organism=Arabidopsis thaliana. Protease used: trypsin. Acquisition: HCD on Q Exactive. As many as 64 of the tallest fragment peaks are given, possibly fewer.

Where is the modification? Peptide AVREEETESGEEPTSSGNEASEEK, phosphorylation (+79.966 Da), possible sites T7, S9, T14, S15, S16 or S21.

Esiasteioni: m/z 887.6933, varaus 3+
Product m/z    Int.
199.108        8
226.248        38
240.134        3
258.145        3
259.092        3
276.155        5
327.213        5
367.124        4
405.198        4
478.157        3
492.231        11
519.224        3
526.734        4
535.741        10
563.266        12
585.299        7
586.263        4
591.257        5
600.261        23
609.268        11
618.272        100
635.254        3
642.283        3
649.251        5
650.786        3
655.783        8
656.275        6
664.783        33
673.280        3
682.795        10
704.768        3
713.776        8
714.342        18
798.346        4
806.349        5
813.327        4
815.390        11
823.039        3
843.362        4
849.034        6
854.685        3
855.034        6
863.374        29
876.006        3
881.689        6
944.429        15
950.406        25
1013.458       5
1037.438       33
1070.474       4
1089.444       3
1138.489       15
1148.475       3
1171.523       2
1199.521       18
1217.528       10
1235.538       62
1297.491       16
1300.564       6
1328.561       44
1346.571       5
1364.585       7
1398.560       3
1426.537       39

The modification is assigned to S9: AVREEETES[+79.9663]GEEPTSSGNEASEEK. Checked against b(7) at 815.390 and b(8) at 944.429: S9 fits, no fit for T7. When tested against y(12)(2+) at 618.272, y(11) at 1138.489 and y(12) at 1235.538, the placement at S9 holds and the placement at T14 does not. The observation of y(12)(2+) at 618.272, y(10) at 1037.438 and y(12) at 1235.538 is consistent with S9 and inconsistent with S15.

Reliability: 99%
What each peak is:
| m/z | ion |
|---|---|
| 276.155 | y(2) |
| 405.198 | y(3) |
| 492.231 | y(4) |
| 563.266 | y(5) |
| 806.349 | y(7) |
| 863.374 | y(8) |
| 950.406 | y(9) |
| 1037.438 | y(10) |
| 519.224 | y(10)(2+) |
| 1138.489 | y(11) |
| 1235.538 | y(12) |
| 618.272 | y(12)(2+) |
| 1364.585 | y(13) |
| 682.795 | y(13)(2+) |
| 327.213 | b(3) |
| 585.299 | b(5) |
| 714.342 | b(6) |
| 815.390 | b(7) |
| 944.429 | b(8) |
| 1297.491 | b(11) |
| 649.251 | b(11)(2+) |
| 1426.537 | b(12) |
| 713.776 | b(12)(2+) |
| 258.145 | y(2)-H2O |
| 1217.528 | y(12)-H2O |
| 609.268 | y(12)-H2O(2+) |
| 1346.571 | y(13)-H2O |
| 1013.458 | b(9)-H3PO4 |
| 1070.474 | b(10)-H3PO4 |
| 535.741 | b(10)-H3PO4(2+) |
| 1199.521 | b(11)-H3PO4 |
| 600.261 | b(11)-H3PO4(2+) |
| 1328.561 | b(12)-H3PO4 |
| 664.783 | b(12)-H3PO4(2+) |
| 704.768 | b(12)-H2O(2+) |
| 855.034 | p-H3PO4(3+) |
| 881.689 | p-H2O(3+) |
| 199.108 | internal PT |
| 259.092 | internal EE |